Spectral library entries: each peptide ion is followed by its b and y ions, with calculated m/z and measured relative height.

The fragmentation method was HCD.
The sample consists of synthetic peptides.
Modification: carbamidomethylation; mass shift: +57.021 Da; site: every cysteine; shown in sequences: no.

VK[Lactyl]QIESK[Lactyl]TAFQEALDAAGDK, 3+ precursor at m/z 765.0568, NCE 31
147.113 : 194 [y1]
262.140 : 121 [y2]
271.171 : 9 [b4 2+]
300.192 : 864 [b2]
319.161 : 519 [y3]
335.692 : 12 [b5 2+]
345.177 : 44 [y7 2+]
380.695 : 5 [y8 2+]
390.198 : 416 [y4]
428.250 : 734 [b3]
461.235 : 700 [y5]
479.266 : 76 [b7 2+]
509.246 : 42 [y10 2+]
529.790 : 180 [b8 2+]
541.334 : 467 [b4]
565.309 : 62 [b9 2+]
576.262 : 648 [y6]
582.780 : 94 [y11 2+]
618.299 : 6 [y12 2+]
638.843 : 14 [b10 2+]
668.823 : 1 [y13 2+]
670.377 : 516 [b5]
689.346 : 584 [y7]
757.409 : 313 [b6]
760.384 : 797 [y8]
767.393 : 97 [b12 2+]
802.912 : 8 [b13 2+]
859.454 : 20 [b14 2+]
889.426 : 999 [y9]
933.460 : 1 [y17 2+]
957.525 : 115 [b7]
1016.515 : 16 [b18 2+]
1017.485 : 534 [y10]
1058.573 : 64 [b8]
1129.610 : 75 [b9]
1164.553 : 664 [y11]
1235.590 : 196 [y12]
1276.678 : 20 [b10]
1336.638 : 201 [y13]
1533.780 : 4 [b12]
1623.786 : 5 [y15]

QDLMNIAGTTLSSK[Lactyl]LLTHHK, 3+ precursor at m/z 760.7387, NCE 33
147.113 : 87 [y1]
244.093 : 601 [b2]
284.172 : 390 [y2]
357.177 : 601 [b3]
421.231 : 332 [y3]
474.785 : 17 [y7 2+]
488.217 : 49 [b4]
518.301 : 37 [y8 2+]
522.278 : 468 [y4]
561.817 : 115 [y9 2+]
602.260 : 75 [b5]
618.359 : 106 [y10 2+]
635.362 : 386 [y5]
668.883 : 120 [y11 2+]
715.344 : 38 [b6]
719.407 : 84 [y12 2+]
747.917 : 289 [y13 2+]
748.446 : 416 [y6]
783.436 : 501 [y14 2+]
786.381 : 32 [b7]
839.978 : 201 [y15 2+]
879.969 : 31 [b16 2+]
896.999 : 171 [y16 2+]
948.562 : 222 [y7]
962.520 : 114 [y17 2+]
1019.062 : 30 [y18 2+]
1035.595 : 444 [y8]
1076.575 : 135 [y19 2+]
1122.627 : 999 [y9]
1235.711 : 321 [y10]
1332.646 : 28 [b13]
1336.758 : 246 [y11]
1437.806 : 100 [y12]
1494.828 : 330 [y13]
1565.865 : 266 [y14]

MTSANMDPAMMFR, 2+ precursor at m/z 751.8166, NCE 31
175.119 : 999 [y1]
233.095 : 734 [b2]
320.127 : 286 [b3]
322.187 : 125 [y2]
376.683 : 83 [y6 2+]
391.165 : 134 [b4]
453.228 : 424 [y3]
584.268 : 214 [y4]
655.305 : 103 [y5]
751.275 : 61 [b7]
867.385 : 944 [y7]
998.426 : 771 [y8]
1050.405 : 17 [b10]
1112.469 : 510 [y9]
1183.506 : 187 [y10]
1270.538 : 786 [y11]
1371.585 : 46 [y12]

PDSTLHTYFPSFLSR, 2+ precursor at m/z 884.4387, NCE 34
175.119 : 999 [y1]
213.087 : 145 [b2]
401.167 : 59 [b4]
627.817 : 66 [y10 2+]
706.388 : 228 [y6]
752.357 : 52 [b7]
853.457 : 125 [y7]
1016.520 : 206 [y8]
1117.568 : 372 [y9]
1254.627 : 289 [y10]

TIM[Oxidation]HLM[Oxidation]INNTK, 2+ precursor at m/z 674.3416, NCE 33
147.113 : 401 [y1]
215.139 : 683 [b2]
248.160 : 999 [y2]
362.174 : 183 [b3]
362.203 : 126 [y3]
476.246 : 278 [y4]
493.758 : 173 [y8 2+]
499.233 : 213 [b4]
567.276 : 427 [y9 2+]
589.330 : 279 [y5]
612.317 : 166 [b5]
736.366 : 315 [y6]
759.353 : 104 [b6]
849.450 : 397 [y7]
872.437 : 96 [b7]
986.509 : 451 [y8]
1133.544 : 145 [y9]

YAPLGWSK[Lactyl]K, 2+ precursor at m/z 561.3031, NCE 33
147.113 : 74 [y1]
235.108 : 127 [b2]
332.160 : 28 [b3]
347.229 : 124 [y2]
395.727 : 13 [y6 2+]
434.261 : 239 [y3]
444.253 : 585 [y7 2+]
445.245 : 7 [b4]
479.771 : 18 [y8 2+]
620.340 : 114 [y4]
677.362 : 999 [y5]
688.345 : 6 [b6]
790.446 : 476 [y6]
887.499 : 455 [y7]
958.536 : 33 [y8]

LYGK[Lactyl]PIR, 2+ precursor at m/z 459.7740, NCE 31
175.119 : 223 [y1]
277.155 : 57 [b2]
288.203 : 166 [y2]
293.190 : 55 [y4 2+]
385.256 : 377 [y3]
403.232 : 66 [y6 2+]
534.292 : 28 [b4]
585.372 : 22 [y4]
631.345 : 26 [b5]
642.393 : 999 [y5]
744.429 : 6 [b6]
805.457 : 430 [y6]

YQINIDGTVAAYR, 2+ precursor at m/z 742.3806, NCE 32
175.119 : 722 [y1]
292.129 : 999 [b2]
338.182 : 36 [y2]
369.201 : 116 [y7 2+]
405.213 : 151 [b3]
409.219 : 187 [y3]
480.257 : 84 [y4]
519.256 : 9 [b4]
579.325 : 47 [y5]
632.340 : 29 [b5]
680.373 : 101 [y6]
737.394 : 290 [y7]
804.389 : 474 [b7]
852.421 : 496 [y8]
965.505 : 129 [y9]
1079.548 : 578 [y10]
1146.579 : 55 [b11]
1192.632 : 647 [y11]

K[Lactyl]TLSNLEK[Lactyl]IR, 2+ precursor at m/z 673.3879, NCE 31
175.119 : 674 [y1]
288.203 : 223 [y2]
302.171 : 697 [b2]
415.255 : 295 [b3]
422.748 : 5 [y6 2+]
488.319 : 480 [y3]
502.287 : 74 [b4]
573.330 : 6 [y9 2+]
586.332 : 9 [b9 2+]
616.330 : 60 [b5]
617.362 : 324 [y4]
729.414 : 46 [b6]
730.446 : 190 [y5]
844.489 : 483 [y6]
858.457 : 14 [b7]
931.521 : 999 [y7]
1044.605 : 921 [y8]
1058.573 : 4 [b8]
1145.652 : 495 [y9]
1171.657 : 39 [b9]